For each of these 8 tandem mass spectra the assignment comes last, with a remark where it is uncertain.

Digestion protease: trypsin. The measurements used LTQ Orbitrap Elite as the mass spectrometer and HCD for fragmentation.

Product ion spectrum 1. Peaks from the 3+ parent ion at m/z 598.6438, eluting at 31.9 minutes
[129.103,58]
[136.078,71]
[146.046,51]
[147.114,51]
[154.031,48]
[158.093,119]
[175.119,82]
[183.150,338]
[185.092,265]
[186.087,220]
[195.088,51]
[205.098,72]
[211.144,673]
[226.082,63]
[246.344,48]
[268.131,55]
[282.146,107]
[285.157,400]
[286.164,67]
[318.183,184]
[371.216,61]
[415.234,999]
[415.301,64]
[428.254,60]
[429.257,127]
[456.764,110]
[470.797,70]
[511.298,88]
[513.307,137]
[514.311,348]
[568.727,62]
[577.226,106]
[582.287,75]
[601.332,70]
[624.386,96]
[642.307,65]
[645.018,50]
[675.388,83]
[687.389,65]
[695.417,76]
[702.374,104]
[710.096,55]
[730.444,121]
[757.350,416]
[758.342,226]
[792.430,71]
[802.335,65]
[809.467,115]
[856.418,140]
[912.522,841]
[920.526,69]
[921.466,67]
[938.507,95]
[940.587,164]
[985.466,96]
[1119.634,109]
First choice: RPVSSDDVENAINHIK
Estimated confidence: 0.45
Alternatives: RPVSSDDVENALNHIK (0.45)
I/L variants: identical fragment masses.
Neutral mass: 1792.910 Da
Annotation for the leading candidate:
[129.103,58] (y1-H2O)
[136.078,71] (none)
[146.046,51] (none)
[147.114,51] (y1)
[154.031,48] (none)
[158.093,119] (none)
[175.119,82] (none)
[183.150,338] (none)
[185.092,265] (none)
[186.087,220] (none)
[195.088,51] (none)
[205.098,72] (none)
[211.144,673] (none)
[226.082,63] (none)
[246.344,48] (none)
[268.131,55] (none)
[282.146,107] (none)
[285.157,400] (none)
[286.164,67] (none)
[318.183,184] (none)
[371.216,61] (none)
[415.234,999] (none)
[415.301,64] (none)
[428.254,60] (none)
[429.257,127] (none)
[456.764,110] (none)
[470.797,70] (none)
[511.298,88] (y4)
[513.307,137] (none)
[514.311,348] (none)
[568.727,62] (none)
[577.226,106] (none)
[582.287,75] (none)
[601.332,70] (none)
[624.386,96] (y5)
[642.307,65] (b12++)
[645.018,50] (none)
[675.388,83] (none)
[687.389,65] (none)
[695.417,76] (y6)
[702.374,104] (none)
[710.096,55] (none)
[730.444,121] (none)
[757.350,416] (b7)
[758.342,226] (none)
[792.430,71] (y7-NH3)
[802.335,65] (none)
[809.467,115] (y7)
[856.418,140] (b8)
[912.522,841] (none)
[920.526,69] (none)
[921.466,67] (none)
[938.507,95] (y8)
[940.587,164] (none)
[985.466,96] (b9)
[1119.634,109] (none)

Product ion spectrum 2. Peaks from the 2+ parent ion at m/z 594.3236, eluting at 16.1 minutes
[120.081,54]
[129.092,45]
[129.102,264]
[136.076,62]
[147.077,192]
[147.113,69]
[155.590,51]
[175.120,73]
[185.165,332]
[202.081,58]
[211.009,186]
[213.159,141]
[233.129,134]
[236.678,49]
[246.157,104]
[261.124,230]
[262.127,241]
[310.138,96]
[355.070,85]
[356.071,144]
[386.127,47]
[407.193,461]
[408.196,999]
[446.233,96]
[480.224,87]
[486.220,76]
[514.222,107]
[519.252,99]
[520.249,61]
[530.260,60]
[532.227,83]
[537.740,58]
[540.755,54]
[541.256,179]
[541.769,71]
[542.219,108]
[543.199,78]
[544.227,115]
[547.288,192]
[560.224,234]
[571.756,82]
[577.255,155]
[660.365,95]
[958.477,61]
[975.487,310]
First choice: VLSNNITNQGK
Estimated confidence: 0.99
Precursor mass error: +1.7 ppm
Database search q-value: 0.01
Neutral mass: 1186.633 Da
Annotation:
[120.081,54] (none)
[129.092,45] (none)
[129.102,264] (y1-H2O)
[136.076,62] (none)
[147.077,192] (none)
[147.113,69] (y1)
[155.590,51] (none)
[175.120,73] (none)
[185.165,332] (a2)
[202.081,58] (none)
[211.009,186] (none)
[213.159,141] (b2)
[233.129,134] (none)
[236.678,49] (none)
[246.157,104] (none)
[261.124,230] (none)
[262.127,241] (none)
[310.138,96] (none)
[355.070,85] (none)
[356.071,144] (none)
[386.127,47] (none)
[407.193,461] (none)
[408.196,999] (none)
[446.233,96] (y4)
[480.224,87] (none)
[486.220,76] (none)
[514.222,107] (none)
[519.252,99] (none)
[520.249,61] (none)
[530.260,60] (y5-NH3)
[532.227,83] (none)
[537.740,58] (none)
[540.755,54] (none)
[541.256,179] (none)
[541.769,71] (none)
[542.219,108] (none)
[543.199,78] (none)
[544.227,115] (none)
[547.288,192] (y5)
[560.224,234] (none)
[571.756,82] (none)
[577.255,155] (none)
[660.365,95] (y6)
[958.477,61] (none)
[975.487,310] (y9)

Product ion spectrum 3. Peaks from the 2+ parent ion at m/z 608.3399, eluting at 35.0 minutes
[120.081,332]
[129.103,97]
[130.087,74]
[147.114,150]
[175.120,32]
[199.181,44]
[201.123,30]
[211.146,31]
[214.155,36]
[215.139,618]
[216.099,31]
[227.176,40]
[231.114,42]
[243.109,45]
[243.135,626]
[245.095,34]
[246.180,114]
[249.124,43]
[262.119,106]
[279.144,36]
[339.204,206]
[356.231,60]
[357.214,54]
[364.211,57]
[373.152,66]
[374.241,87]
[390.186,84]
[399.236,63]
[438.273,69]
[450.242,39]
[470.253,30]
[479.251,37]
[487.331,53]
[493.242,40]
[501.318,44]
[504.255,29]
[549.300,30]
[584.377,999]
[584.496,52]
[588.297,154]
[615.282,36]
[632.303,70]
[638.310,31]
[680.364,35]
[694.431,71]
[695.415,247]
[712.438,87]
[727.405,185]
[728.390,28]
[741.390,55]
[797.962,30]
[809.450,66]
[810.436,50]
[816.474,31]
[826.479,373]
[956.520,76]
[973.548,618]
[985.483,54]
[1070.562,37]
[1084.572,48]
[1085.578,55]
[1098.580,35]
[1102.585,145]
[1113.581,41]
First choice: LEFNQPLQVK
Estimated confidence: 0.99
Precursor mass error: -0.6 ppm
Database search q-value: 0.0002
Neutral mass: 1214.665 Da
Annotation:
[120.081,332] (Imm-F)
[129.103,97] (y1-H2O)
[130.087,74] (y1-NH3)
[147.114,150] (y1)
[175.120,32] (none)
[199.181,44] (none)
[201.123,30] (none)
[211.146,31] (int PL)
[214.155,36] (none)
[215.139,618] (a2)
[216.099,31] (none)
[227.176,40] (none)
[231.114,42] (none)
[243.109,45] (int NQ)
[243.135,626] (b2)
[245.095,34] (none)
[246.180,114] (y2)
[249.124,43] (none)
[262.119,106] (int FN)
[279.144,36] (none)
[339.204,206] (int QPL)
[356.231,60] (y3-H2O)
[357.214,54] (y3-NH3)
[364.211,57] (none)
[373.152,66] (none)
[374.241,87] (y3)
[390.186,84] (none)
[399.236,63] (none)
[438.273,69] (int PLQV)
[450.242,39] (none)
[470.253,30] (none)
[479.251,37] (none)
[487.331,53] (y4)
[493.242,40] (none)
[501.318,44] (none)
[504.255,29] (b4)
[549.300,30] (none)
[584.377,999] (y5)
[584.496,52] (none)
[588.297,154] (none)
[615.282,36] (b5-NH3)
[632.303,70] (b5)
[638.310,31] (none)
[680.364,35] (none)
[694.431,71] (none)
[695.415,247] (y6-NH3)
[712.438,87] (y6)
[727.405,185] (none)
[728.390,28] (none)
[741.390,55] (none)
[797.962,30] (none)
[809.450,66] (y7-NH3)
[810.436,50] (none)
[816.474,31] (none)
[826.479,373] (y7)
[956.520,76] (y8-NH3)
[973.548,618] (y8)
[985.483,54] (none)
[1070.562,37] (none)
[1084.572,48] (y9-H2O)
[1085.578,55] (y9-NH3)
[1098.580,35] (none)
[1102.585,145] (y9)
[1113.581,41] (none)

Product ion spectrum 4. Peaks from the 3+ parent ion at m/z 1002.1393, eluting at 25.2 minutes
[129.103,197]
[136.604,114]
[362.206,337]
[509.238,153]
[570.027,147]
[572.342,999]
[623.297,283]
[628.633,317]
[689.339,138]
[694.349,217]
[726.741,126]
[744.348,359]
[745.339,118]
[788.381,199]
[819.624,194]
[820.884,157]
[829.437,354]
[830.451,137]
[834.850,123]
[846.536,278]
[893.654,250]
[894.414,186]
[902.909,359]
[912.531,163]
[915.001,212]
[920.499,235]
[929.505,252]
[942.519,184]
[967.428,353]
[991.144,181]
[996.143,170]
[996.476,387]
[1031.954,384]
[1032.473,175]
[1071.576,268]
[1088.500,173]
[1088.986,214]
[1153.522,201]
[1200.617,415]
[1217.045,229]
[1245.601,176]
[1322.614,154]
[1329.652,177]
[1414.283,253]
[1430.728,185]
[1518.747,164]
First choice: KADELHHGEIDNQSTEEEIEQPLSQK
Estimated confidence: 0.90
Precursor mass error: -3.2 ppm
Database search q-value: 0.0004
Neutral mass: 3003.396 Da
Annotation:
[129.103,197] (y1-H2O)
[136.604,114] (none)
[362.206,337] (y3)
[509.238,153] (b9++)
[570.027,147] (none)
[572.342,999] (y5)
[623.297,283] (b11++)
[628.633,317] (none)
[689.339,138] (none)
[694.349,217] (b6)
[726.741,126] (none)
[744.348,359] (b13++)
[745.339,118] (none)
[788.381,199] (none)
[819.624,194] (none)
[820.884,157] (none)
[829.437,354] (y7)
[830.451,137] (none)
[834.850,123] (none)
[846.536,278] (none)
[893.654,250] (none)
[894.414,186] (none)
[902.909,359] (b16++)
[912.531,163] (none)
[915.001,212] (none)
[920.499,235] (none)
[929.505,252] (none)
[942.519,184] (y8)
[967.428,353] (b17++)
[991.144,181] (none)
[996.143,170] (precursor-H2O+++)
[996.476,387] (precursor-NH3+++)
[1031.954,384] (b18++)
[1032.473,175] (none)
[1071.576,268] (y9)
[1088.500,173] (b19++)
[1088.986,214] (none)
[1153.522,201] (none)
[1200.617,415] (y10)
[1217.045,229] (b21++)
[1245.601,176] (b11)
[1322.614,154] (none)
[1329.652,177] (y11)
[1414.283,253] (none)
[1430.728,185] (y12)
[1518.747,164] (none)

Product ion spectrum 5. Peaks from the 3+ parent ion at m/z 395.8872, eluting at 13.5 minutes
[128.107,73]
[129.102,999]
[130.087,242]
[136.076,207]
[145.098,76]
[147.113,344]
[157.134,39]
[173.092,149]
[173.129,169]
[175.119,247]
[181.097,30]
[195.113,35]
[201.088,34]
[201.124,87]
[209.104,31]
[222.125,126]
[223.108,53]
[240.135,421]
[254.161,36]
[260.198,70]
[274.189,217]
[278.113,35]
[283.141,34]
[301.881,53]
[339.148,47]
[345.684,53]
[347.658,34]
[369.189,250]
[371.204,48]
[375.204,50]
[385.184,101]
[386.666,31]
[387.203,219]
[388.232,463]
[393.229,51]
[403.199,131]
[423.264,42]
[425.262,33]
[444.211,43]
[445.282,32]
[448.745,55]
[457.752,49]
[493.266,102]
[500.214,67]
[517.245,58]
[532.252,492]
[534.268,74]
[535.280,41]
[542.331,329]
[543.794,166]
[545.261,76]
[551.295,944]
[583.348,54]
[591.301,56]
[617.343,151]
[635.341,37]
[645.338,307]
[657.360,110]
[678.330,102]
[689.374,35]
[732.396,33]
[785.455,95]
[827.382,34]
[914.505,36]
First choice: VTAEKDPANLK
Estimated confidence: 0.99
Precursor mass error: -0.3 ppm
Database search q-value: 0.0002
Neutral mass: 1184.640 Da
Annotation:
[128.107,73] (none)
[129.102,999] (y1-H2O)
[130.087,242] (y1-NH3)
[136.076,207] (none)
[145.098,76] (none)
[147.113,344] (y1)
[157.134,39] (none)
[173.092,149] (none)
[173.129,169] (a2)
[175.119,247] (none)
[181.097,30] (none)
[195.113,35] (none)
[201.088,34] (none)
[201.124,87] (b2)
[209.104,31] (none)
[222.125,126] (none)
[223.108,53] (none)
[240.135,421] (none)
[254.161,36] (none)
[260.198,70] (y2)
[274.189,217] (none)
[278.113,35] (none)
[283.141,34] (int PAN)
[301.881,53] (none)
[339.148,47] (none)
[345.684,53] (none)
[347.658,34] (none)
[369.189,250] (none)
[371.204,48] (none)
[375.204,50] (none)
[385.184,101] (none)
[386.666,31] (none)
[387.203,219] (none)
[388.232,463] (none)
[393.229,51] (y7++)
[403.199,131] (none)
[423.264,42] (none)
[425.262,33] (none)
[444.211,43] (int AEKD)
[445.282,32] (y4)
[448.745,55] (y8-H2O++)
[457.752,49] (y8++)
[493.266,102] (y9++)
[500.214,67] (none)
[517.245,58] (none)
[532.252,492] (none)
[534.268,74] (none)
[535.280,41] (y10-NH3++)
[542.331,329] (y5)
[543.794,166] (y10++)
[545.261,76] (none)
[551.295,944] (none)
[583.348,54] (none)
[591.301,56] (none)
[617.343,151] (none)
[635.341,37] (none)
[645.338,307] (none)
[657.360,110] (y6)
[678.330,102] (none)
[689.374,35] (none)
[732.396,33] (none)
[785.455,95] (y7)
[827.382,34] (none)
[914.505,36] (y8)

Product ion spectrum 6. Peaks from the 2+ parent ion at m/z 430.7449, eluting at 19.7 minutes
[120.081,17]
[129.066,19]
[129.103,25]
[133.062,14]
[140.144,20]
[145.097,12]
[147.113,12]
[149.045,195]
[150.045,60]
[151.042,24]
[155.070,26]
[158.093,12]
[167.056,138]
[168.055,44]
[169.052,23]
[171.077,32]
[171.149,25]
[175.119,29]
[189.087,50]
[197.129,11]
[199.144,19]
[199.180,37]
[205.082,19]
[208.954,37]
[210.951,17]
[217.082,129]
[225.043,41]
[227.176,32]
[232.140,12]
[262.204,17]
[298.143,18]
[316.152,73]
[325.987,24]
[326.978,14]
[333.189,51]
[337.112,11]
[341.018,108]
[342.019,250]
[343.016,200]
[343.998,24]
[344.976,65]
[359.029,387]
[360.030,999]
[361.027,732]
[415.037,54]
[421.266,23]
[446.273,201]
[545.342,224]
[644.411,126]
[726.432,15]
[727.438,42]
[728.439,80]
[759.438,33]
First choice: TDVVITGR
Estimated confidence: 0.99
Precursor mass error: -1.3 ppm
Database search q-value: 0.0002
Neutral mass: 859.475 Da
Annotation:
[120.081,17] (none)
[129.066,19] (none)
[129.103,25] (none)
[133.062,14] (none)
[140.144,20] (none)
[145.097,12] (none)
[147.113,12] (none)
[149.045,195] (none)
[150.045,60] (none)
[151.042,24] (none)
[155.070,26] (none)
[158.093,12] (y1-NH3)
[167.056,138] (none)
[168.055,44] (none)
[169.052,23] (none)
[171.077,32] (none)
[171.149,25] (none)
[175.119,29] (y1)
[189.087,50] (a2)
[197.129,11] (none)
[199.144,19] (none)
[199.180,37] (none)
[205.082,19] (none)
[208.954,37] (none)
[210.951,17] (none)
[217.082,129] (b2)
[225.043,41] (none)
[227.176,32] (none)
[232.140,12] (y2)
[262.204,17] (none)
[298.143,18] (b3-H2O)
[316.152,73] (b3)
[325.987,24] (none)
[326.978,14] (none)
[333.189,51] (y3)
[337.112,11] (none)
[341.018,108] (none)
[342.019,250] (none)
[343.016,200] (none)
[343.998,24] (none)
[344.976,65] (none)
[359.029,387] (none)
[360.030,999] (none)
[361.027,732] (none)
[415.037,54] (none)
[421.266,23] (none)
[446.273,201] (y4)
[545.342,224] (y5)
[644.411,126] (y6)
[726.432,15] (none)
[727.438,42] (none)
[728.439,80] (none)
[759.438,33] (y7)

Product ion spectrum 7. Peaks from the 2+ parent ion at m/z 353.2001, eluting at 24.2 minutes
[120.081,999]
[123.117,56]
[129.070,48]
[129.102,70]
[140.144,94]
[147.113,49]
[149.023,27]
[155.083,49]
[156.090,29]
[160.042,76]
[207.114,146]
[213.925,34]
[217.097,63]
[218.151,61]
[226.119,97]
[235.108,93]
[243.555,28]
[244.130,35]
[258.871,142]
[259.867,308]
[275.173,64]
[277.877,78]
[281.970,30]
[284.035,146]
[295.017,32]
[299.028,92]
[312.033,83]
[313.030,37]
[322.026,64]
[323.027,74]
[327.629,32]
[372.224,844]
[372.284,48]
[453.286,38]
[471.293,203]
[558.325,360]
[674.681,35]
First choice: FSVPGAK
Estimated confidence: 0.99
Precursor mass error: -0.1 ppm
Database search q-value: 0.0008
Neutral mass: 704.386 Da
Annotation:
[120.081,999] (Imm-F)
[123.117,56] (none)
[129.070,48] (none)
[129.102,70] (y1-H2O)
[140.144,94] (none)
[147.113,49] (y1)
[149.023,27] (none)
[155.083,49] (int PG)
[156.090,29] (none)
[160.042,76] (none)
[207.114,146] (a2)
[213.925,34] (none)
[217.097,63] (b2-H2O)
[218.151,61] (y2)
[226.119,97] (int PGA)
[235.108,93] (b2)
[243.555,28] (none)
[244.130,35] (none)
[258.871,142] (none)
[259.867,308] (none)
[275.173,64] (y3)
[277.877,78] (none)
[281.970,30] (none)
[284.035,146] (none)
[295.017,32] (none)
[299.028,92] (none)
[312.033,83] (none)
[313.030,37] (none)
[322.026,64] (none)
[323.027,74] (none)
[327.629,32] (none)
[372.224,844] (y4)
[372.284,48] (none)
[453.286,38] (none)
[471.293,203] (y5)
[558.325,360] (y6)
[674.681,35] (none)

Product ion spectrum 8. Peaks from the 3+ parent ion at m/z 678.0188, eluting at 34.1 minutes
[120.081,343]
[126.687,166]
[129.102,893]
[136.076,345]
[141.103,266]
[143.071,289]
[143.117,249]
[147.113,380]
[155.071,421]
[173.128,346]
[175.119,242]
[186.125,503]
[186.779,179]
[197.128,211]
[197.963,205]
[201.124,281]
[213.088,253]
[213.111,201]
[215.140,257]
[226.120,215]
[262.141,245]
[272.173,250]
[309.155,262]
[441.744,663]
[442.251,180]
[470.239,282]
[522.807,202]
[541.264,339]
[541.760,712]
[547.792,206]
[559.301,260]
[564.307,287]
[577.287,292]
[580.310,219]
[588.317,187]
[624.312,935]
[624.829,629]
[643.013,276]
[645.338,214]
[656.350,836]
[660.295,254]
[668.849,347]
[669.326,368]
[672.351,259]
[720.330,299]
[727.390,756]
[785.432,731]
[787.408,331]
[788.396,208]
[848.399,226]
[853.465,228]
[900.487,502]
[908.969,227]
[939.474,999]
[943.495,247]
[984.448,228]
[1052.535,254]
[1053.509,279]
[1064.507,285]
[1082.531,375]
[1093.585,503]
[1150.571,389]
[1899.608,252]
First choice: KLHFSTAPPNPDAPWTPR
Estimated confidence: 0.99
Precursor mass error: +0.9 ppm
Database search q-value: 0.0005
Neutral mass: 2031.035 Da
Annotation:
[120.081,343] (Imm-F)
[126.687,166] (none)
[129.102,893] (none)
[136.076,345] (none)
[141.103,266] (none)
[143.071,289] (none)
[143.117,249] (none)
[147.113,380] (none)
[155.071,421] (none)
[173.128,346] (none)
[175.119,242] (y1)
[186.125,503] (none)
[186.779,179] (none)
[197.128,211] (none)
[197.963,205] (none)
[201.124,281] (none)
[213.088,253] (none)
[213.111,201] (none)
[215.140,257] (none)
[226.120,215] (none)
[262.141,245] (none)
[272.173,250] (y2)
[309.155,262] (int PPN)
[441.744,663] (b8++)
[442.251,180] (none)
[470.239,282] (y8++)
[522.807,202] (none)
[541.264,339] (none)
[541.760,712] (none)
[547.792,206] (none)
[559.301,260] (y4)
[564.307,287] (none)
[577.287,292] (none)
[580.310,219] (none)
[588.317,187] (none)
[624.312,935] (y11++)
[624.829,629] (none)
[643.013,276] (none)
[645.338,214] (none)
[656.350,836] (y5)
[660.295,254] (none)
[668.849,347] (none)
[669.326,368] (none)
[672.351,259] (precursor-NH3+++)
[720.330,299] (none)
[727.390,756] (y6)
[785.432,731] (b7)
[787.408,331] (none)
[788.396,208] (none)
[848.399,226] (none)
[853.465,228] (none)
[900.487,502] (none)
[908.969,227] (none)
[939.474,999] (y8)
[943.495,247] (none)
[984.448,228] (none)
[1052.535,254] (none)
[1053.509,279] (y9)
[1064.507,285] (none)
[1082.531,375] (none)
[1093.585,503] (b10)
[1150.571,389] (y10)
[1899.608,252] (none)